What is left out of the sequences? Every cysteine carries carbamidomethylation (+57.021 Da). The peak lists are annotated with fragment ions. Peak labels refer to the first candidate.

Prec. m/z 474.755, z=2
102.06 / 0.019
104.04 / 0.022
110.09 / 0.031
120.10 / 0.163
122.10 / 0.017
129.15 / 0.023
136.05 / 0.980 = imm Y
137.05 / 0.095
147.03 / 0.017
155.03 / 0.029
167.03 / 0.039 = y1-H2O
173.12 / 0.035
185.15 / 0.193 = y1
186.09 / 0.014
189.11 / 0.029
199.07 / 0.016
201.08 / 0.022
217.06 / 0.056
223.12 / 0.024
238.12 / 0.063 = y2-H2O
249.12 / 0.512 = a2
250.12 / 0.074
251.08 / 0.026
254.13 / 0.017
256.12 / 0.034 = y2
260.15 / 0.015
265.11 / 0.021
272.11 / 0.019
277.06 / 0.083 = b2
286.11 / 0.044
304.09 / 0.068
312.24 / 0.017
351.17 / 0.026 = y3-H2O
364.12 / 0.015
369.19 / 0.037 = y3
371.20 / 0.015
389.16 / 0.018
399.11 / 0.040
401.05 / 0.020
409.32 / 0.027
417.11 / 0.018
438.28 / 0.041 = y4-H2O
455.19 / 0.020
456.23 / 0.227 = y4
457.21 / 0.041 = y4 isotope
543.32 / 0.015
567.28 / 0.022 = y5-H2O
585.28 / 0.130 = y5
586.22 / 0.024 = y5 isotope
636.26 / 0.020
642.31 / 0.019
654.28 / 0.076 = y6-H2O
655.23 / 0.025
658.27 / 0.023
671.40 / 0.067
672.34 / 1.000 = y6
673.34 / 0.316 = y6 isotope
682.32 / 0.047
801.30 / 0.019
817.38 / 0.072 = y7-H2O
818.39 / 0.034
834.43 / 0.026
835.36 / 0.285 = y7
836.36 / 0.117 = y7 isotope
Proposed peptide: LYSESLAR[Label:13C(6)15N(4)] 99%
Modified residues: a heavy SILAC label on R8
Theoretical neutral mass: 947.4952 Da

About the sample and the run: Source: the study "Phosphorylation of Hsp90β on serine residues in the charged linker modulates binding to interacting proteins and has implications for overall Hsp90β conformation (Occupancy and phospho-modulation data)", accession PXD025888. The biological source of the sample is Homo sapiens. What were the spectra measured on? Orbitrap Fusion. Fragments were measured at unit resolution, so match them within 0.5 m/z.